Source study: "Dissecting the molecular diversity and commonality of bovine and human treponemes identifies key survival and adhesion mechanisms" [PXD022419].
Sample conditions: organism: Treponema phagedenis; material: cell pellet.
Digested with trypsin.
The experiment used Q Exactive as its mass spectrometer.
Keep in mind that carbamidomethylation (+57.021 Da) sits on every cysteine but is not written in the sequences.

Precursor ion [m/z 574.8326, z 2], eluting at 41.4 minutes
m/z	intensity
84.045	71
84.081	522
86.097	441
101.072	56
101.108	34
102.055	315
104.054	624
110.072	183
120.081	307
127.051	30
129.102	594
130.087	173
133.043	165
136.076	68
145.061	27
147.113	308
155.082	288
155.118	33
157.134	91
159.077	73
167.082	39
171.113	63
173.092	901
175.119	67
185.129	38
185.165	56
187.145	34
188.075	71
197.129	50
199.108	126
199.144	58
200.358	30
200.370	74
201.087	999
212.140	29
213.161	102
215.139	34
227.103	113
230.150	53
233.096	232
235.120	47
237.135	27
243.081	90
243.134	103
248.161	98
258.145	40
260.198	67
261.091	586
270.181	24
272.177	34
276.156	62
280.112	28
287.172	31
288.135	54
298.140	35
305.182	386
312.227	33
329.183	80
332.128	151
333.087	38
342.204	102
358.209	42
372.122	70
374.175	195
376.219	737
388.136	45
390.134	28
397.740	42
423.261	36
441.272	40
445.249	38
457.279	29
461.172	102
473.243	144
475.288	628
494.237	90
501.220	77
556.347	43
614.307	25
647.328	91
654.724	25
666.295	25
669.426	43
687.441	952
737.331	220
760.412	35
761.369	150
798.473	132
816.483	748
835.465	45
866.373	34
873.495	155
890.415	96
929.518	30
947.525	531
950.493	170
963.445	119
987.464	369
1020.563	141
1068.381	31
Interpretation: KFIEEEILK 90%
Mods: none | Intensity explained: 19% | Bonds covered: 5 of 8 | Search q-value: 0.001
Explained peaks: 84.045 -> imm E-H2O, 84.081 -> imm K-NH3, 86.097 -> imm L/I, 101.108 -> a1, 102.055 -> imm E, 120.081 -> imm F, 129.102 -> y1-H2O, 130.087 -> y1-NH3, 147.113 -> y1, 260.198 -> y2, 760.412 -> y6, 873.495 -> y7, 1020.563 -> y8
Apparently also in the isolation window: AEMEIVVAGTK [z=2] - 201.087 -> b2, 248.161 -> y2, 305.182 -> y3, 332.128 -> b3, 376.219 -> y4, 461.172 -> b4, 475.288 -> y5, 687.441 -> y7, 816.483 -> y8, 947.525 -> y9